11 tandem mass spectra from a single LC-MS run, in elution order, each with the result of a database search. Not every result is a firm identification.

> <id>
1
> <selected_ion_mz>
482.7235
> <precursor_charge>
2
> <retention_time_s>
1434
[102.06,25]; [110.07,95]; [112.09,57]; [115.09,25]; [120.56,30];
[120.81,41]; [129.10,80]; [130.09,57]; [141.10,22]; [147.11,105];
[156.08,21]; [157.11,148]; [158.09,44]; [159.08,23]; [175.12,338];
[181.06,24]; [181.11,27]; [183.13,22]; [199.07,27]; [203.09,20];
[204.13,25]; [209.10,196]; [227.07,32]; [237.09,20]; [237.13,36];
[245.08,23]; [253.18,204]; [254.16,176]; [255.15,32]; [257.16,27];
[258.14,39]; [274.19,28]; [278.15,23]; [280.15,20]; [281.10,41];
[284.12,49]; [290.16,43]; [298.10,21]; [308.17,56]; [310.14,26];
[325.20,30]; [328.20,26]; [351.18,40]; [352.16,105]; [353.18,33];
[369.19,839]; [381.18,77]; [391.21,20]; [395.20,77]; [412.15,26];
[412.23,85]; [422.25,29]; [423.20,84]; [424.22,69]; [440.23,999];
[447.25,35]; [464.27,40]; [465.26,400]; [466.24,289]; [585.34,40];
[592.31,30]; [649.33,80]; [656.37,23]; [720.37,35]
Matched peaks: 147.11 y1 +K | 592.31 y5 | 649.33 y6 +G | 720.37 y7 +A | 245.08 b2 +ED | 129.10 y1-H2O | 130.09 y1-NH3 | 257.16 y2-H2O | 258.14 y2-NH3 | 585.34 y6-CH4SO | 656.37 y7-CH4SO | 227.07 b2-H2O | 298.10 b3-H2O | 412.15 b5-H2O | 102.06 a1
Best match: EDAGGM(ox)IQK (0.85)
Monoisotopic mass: 963.4331 Da | Bond coverage: 4 of 8 | Protein match: GCN1 activator of EIF2AK4 (GCN1, A0A8V0ZCN4) | Position in protein: 1372-1380 | Taxon: Gallus gallus | Observed mass: 963.432 Da

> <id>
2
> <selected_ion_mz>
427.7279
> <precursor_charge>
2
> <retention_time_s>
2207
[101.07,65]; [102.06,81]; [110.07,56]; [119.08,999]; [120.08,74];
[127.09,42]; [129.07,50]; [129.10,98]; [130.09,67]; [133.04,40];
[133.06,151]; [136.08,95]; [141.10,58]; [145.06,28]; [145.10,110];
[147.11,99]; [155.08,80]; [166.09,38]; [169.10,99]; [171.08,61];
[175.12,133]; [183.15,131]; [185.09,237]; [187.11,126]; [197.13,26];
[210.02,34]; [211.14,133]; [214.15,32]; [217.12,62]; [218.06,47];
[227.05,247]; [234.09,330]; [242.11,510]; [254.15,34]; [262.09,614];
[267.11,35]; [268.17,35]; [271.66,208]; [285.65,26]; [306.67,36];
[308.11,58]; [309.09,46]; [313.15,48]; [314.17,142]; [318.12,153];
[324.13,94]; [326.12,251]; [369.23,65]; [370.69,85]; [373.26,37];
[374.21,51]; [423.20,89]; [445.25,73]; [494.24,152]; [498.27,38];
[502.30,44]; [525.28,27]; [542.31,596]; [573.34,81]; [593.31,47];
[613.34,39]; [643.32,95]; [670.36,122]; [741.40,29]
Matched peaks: 175.12 y1 +R | 374.21 y4 +AGA | 445.25 y5 +A | 542.31 y6 +P | 271.66 y6++ | 613.34 y7 +A | 670.36 y8 +G | 741.40 y9 +A | 185.09 b2 +(ac)-AA | 242.11 b3 +G | 313.15 b4 +A | 525.28 y6-NH3
Best match: (ac)-AAGAPAAGAR (0.95)
Monoisotopic mass: 853.4406 Da | Bond coverage: 7 of 9 | Protein match: Rho GTPase-activating protein 19 (ARHGAP19, Q5F3G0) | Position in protein: 2-11 | Taxon: Gallus gallus | Observed mass: 853.441 Da

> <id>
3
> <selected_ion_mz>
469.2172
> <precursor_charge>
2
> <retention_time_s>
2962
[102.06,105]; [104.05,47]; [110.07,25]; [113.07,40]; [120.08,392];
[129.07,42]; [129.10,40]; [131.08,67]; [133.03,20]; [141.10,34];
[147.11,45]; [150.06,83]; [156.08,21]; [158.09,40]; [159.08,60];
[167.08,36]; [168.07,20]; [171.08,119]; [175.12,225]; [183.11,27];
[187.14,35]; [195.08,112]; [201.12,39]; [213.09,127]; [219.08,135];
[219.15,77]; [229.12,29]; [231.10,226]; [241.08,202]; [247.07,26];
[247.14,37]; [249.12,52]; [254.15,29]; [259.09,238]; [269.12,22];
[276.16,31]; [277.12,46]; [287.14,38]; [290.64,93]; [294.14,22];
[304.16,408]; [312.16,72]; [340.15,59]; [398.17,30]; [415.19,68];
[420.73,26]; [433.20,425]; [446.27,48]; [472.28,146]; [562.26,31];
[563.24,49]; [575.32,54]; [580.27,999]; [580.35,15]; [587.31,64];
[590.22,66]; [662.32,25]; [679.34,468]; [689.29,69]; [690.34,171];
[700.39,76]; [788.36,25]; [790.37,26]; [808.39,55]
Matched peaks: 175.12 y1 +R | 304.16 y2 +E | 433.20 y3 +E | 580.27 y4 +F | 290.64 y4++ | 679.34 y5 +V | 259.09 b2 +EE | 158.09 y1-NH3 | 287.14 y2-NH3 | 415.19 y3-H2O | 562.26 y4-H2O | 563.24 y4-NH3 | 662.32 y5-NH3 | 790.37 y6-H2O | 241.08 b2-H2O | 340.15 b3-H2O | 102.06 a1 | 231.10 a2 | 201.12 internal EV-CO | 219.15 internal VF-CO | 229.12 internal EV | 247.14 internal VF | 249.12 internal FE-CO | 277.12 internal FE | 120.08 imm. F
Best match: EEVFEER (0.98)
Monoisotopic mass: 936.4189 Da | Bond coverage: 5 of 6 | Observed mass: 936.420 Da

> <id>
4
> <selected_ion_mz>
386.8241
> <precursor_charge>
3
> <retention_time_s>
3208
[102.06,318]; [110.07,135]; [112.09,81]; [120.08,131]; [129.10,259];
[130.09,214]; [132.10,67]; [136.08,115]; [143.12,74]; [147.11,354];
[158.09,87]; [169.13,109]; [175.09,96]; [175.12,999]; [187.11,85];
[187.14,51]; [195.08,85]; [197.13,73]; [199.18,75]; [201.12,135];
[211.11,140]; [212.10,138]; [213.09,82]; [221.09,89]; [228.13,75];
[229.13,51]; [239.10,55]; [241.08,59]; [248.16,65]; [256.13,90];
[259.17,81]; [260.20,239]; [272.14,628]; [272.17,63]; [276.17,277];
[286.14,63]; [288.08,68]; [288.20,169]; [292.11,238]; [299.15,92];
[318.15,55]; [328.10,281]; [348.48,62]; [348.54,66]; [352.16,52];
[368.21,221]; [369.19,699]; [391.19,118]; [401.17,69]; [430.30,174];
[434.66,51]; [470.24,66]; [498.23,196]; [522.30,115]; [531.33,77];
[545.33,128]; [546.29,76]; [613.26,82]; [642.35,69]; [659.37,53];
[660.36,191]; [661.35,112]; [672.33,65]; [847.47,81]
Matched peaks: none made
Best match: none found
Observed mass: 1157.450 Da

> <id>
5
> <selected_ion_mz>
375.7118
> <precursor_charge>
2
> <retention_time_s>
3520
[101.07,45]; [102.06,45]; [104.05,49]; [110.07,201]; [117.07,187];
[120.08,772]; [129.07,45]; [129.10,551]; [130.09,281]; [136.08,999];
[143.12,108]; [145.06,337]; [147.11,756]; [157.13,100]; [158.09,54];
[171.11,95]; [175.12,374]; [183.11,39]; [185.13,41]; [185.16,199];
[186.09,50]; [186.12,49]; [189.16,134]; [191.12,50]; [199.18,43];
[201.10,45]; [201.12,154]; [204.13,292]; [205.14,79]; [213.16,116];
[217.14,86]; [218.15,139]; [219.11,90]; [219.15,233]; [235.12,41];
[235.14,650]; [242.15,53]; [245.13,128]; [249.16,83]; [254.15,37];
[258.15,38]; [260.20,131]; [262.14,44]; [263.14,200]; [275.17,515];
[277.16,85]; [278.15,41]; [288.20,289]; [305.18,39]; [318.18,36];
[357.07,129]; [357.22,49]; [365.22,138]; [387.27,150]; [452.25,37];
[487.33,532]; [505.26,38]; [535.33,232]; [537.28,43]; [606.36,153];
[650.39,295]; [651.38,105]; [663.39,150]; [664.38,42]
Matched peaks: 147.11 y1 +K | 218.15 y2 +A | 365.22 y3 +F | 535.33 y5 +GL | 606.36 y6 +A | 663.39 y7 +G | 145.06 b2 +SG | 129.10 y1-H2O | 130.09 y1-NH3 | 201.12 y2-NH3 | 117.07 a2 | 186.09 internal GAG | 242.15 internal AGL | 318.18 internal GLF | 120.08 imm. F
Best match: SGAGLFAK (0.90)
Monoisotopic mass: 749.4072 Da | Bond coverage: 6 of 7 | Protein match: Bridging integrator 2 (BIN2, Q5ZKL7) | Position in protein: 6-13 | Taxon: Gallus gallus | Observed mass: 749.409 Da

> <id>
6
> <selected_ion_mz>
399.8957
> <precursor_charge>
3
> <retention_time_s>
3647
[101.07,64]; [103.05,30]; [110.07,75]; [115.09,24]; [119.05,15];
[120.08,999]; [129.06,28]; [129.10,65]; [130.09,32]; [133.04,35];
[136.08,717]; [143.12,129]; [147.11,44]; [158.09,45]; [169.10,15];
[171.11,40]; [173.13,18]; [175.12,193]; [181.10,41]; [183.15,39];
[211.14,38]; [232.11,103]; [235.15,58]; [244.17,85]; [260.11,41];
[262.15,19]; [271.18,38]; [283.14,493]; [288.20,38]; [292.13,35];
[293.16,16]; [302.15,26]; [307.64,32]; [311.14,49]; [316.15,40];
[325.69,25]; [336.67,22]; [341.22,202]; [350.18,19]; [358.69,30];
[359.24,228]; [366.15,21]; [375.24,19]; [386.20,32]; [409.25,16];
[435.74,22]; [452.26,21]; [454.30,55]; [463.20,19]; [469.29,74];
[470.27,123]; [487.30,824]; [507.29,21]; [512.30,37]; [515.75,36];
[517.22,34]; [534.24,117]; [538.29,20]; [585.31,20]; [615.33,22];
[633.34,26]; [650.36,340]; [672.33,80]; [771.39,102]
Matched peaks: 147.11 y1 +K | 244.17 y2 +P | 341.22 y3 +P | 171.11 y3++ | 454.30 y4 +L | 169.10 b2 +AP | 534.24 b5 +HNN | 316.15 b6++ +P | 129.10 y1-H2O | 130.09 y1-NH3 | 517.22 b5-NH3 | 307.64 b6-NH3++ | 110.07 imm. H
Best match: APHNNPLLPPK (0.90)
Monoisotopic mass: 1196.6666 Da | Bond coverage: 7 of 10 | Protein match: Mitogen-activated protein kinase (LOC100858386, A0A8V0X3D6) | Position in protein: 1129-1139 | Taxon: Gallus gallus | Observed mass: 1196.665 Da
Probably co-isolated: AVC(cam)VVC(cam)HLSR/3 at m/z 400.87, with 175.12 y1 | 262.15 y2 | 375.24 y3 | 512.30 y4 | 672.33 y5 | 771.39 y6

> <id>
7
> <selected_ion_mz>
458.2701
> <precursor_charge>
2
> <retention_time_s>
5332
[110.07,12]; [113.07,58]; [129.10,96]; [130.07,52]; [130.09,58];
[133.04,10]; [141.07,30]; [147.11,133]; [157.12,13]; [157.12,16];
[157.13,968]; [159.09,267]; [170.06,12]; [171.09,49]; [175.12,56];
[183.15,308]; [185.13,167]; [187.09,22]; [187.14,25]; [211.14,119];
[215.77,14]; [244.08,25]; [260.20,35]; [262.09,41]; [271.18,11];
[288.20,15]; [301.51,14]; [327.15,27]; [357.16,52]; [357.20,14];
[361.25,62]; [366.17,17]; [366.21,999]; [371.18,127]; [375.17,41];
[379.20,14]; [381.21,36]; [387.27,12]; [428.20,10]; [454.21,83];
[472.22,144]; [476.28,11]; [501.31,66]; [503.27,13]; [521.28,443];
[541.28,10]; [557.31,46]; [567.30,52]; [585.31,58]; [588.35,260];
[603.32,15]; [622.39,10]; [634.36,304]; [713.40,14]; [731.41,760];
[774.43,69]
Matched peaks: 147.11 y1 +K | 260.20 y2 +L | 361.25 y3 +T | 521.28 y4 +C(cam) | 634.36 y5 +I | 731.41 y6 +P | 366.21 y6++ | 185.13 b2 +AI | 129.10 y1-H2O | 130.09 y1-NH3 | 503.27 y4-H2O | 713.40 y6-H2O | 357.20 y6-H2O++ | 157.13 a2 | 183.15 internal IP-CO | 211.14 internal IP | 244.08 internal C(cam)T-H2O | 262.09 internal C(cam)T | 357.16 internal IC(cam)T-H2O | 371.18 internal PIC(cam) | 375.17 internal IC(cam)T | 472.22 internal PIC(cam)T | 585.31 internal PIC(cam)TL | 133.04 imm. C(cam)
Best match: AIPIC(cam)TLK (0.95)
Monoisotopic mass: 914.5259 Da | Bond coverage: 6 of 7 | Protein match: Ubiquitin-like modifier-activating enzyme 1 (uba7, A0ACD6B740) | Position in protein: 586-593 | Taxon: Danio rerio | Observed mass: 914.526 Da

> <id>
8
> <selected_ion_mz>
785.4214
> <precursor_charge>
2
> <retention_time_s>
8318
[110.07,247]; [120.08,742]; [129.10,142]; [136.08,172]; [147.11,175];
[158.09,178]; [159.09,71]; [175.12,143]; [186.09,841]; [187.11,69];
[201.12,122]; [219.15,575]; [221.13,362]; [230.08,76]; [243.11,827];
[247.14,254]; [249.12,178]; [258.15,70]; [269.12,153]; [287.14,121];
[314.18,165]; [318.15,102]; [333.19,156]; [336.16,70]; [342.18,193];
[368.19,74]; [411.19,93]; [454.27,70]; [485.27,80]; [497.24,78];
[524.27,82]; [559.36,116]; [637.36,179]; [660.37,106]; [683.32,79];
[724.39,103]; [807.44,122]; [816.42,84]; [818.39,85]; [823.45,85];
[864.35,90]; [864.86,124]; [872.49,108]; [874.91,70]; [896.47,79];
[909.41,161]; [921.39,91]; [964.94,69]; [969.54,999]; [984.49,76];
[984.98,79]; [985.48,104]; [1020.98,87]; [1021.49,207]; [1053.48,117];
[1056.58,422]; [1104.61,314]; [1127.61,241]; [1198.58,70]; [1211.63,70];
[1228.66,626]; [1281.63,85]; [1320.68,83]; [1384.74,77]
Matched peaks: none made
Best match: no confident match
Observed mass: 1568.828 Da

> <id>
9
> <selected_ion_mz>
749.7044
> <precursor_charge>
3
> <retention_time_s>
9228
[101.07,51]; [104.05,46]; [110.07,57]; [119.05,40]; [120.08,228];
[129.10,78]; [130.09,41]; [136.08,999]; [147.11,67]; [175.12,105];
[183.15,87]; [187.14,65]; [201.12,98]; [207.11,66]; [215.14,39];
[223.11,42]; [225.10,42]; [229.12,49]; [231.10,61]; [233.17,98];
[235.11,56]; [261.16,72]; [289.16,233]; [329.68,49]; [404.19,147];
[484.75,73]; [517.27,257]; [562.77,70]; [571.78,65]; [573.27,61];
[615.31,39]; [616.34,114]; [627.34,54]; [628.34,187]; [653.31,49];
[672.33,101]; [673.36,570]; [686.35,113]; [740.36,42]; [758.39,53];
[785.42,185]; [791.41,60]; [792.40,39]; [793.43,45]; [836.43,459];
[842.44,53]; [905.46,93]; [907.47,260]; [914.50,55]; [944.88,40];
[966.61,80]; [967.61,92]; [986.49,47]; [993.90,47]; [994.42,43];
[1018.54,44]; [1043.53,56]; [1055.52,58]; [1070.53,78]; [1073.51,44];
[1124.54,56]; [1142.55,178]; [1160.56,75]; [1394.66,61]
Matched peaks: 175.12 y1 +R | 231.10 b2 +ET | 615.31 b5 +DRL | 842.44 b7 +IN | 986.49 b9 +SG | 1073.51 b10 +S | 836.43 b16++ | 484.75 b9-H2O++ | 1055.52 b10-H2O | 101.07 imm. Q | 110.07 imm. H
Best match: ETDRLINSGSAHPHGVC(cam)QLR (0.55)
Observed mass: 2246.091 Da

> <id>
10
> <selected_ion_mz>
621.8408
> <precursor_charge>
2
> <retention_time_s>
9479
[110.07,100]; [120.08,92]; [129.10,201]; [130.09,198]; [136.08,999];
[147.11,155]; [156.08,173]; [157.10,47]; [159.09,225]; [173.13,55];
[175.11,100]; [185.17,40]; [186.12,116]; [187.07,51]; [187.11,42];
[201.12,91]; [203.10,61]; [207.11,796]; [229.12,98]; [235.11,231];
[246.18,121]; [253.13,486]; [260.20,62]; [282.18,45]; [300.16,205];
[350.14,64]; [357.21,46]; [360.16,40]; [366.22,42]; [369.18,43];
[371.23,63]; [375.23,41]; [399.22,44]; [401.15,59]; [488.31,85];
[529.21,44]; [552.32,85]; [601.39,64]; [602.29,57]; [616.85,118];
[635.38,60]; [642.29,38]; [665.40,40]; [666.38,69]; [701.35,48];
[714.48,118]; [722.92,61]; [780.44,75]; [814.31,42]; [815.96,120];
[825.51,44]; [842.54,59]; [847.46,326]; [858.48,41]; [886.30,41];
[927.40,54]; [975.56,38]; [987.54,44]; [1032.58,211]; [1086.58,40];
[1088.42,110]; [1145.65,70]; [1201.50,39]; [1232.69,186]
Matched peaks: 147.11 y1 +K | 260.20 y2 +L | 488.31 y4 +EV | 601.39 y5 +L | 714.48 y6 +L | 369.18 b3 +(pyro)-QEK | 529.21 b4 +C(cam) | 642.29 b5 +L | 129.10 y1-H2O | 130.09 y1-NH3
Best match: (pyro)-QEKC(cam)LLEVLK (0.40) or (pyro)-QEKC(cam)ILEVLK (0.40)
These differ only by I and L, which have the same mass.
Observed mass: 1241.667 Da

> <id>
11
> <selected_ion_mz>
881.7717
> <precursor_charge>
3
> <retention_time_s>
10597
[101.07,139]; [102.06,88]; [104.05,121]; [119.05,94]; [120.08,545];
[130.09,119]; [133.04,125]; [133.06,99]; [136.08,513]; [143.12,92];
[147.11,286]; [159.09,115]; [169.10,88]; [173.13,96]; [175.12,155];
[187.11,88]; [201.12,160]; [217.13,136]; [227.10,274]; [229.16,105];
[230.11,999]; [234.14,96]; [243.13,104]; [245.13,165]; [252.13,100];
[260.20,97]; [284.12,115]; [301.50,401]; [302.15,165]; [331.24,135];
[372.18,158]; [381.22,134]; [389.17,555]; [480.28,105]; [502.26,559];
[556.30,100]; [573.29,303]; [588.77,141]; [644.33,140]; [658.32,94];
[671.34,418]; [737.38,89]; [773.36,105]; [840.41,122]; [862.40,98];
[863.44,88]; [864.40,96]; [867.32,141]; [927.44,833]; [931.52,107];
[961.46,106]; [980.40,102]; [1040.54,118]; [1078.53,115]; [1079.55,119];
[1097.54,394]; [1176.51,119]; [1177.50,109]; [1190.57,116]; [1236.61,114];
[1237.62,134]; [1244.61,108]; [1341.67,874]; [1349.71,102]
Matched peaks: none made
Best match: no peptide assigned
Observed mass: 2642.293 Da

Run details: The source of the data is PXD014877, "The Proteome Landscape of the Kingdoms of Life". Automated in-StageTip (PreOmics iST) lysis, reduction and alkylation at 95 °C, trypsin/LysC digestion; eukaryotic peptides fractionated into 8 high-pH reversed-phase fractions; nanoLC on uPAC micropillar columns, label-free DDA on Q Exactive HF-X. Experimental condition: organism: Gallus gallus; fraction: high-pH fraction 7. Cleavage enzyme: trypsin. Fragmentation was carried out by HCD.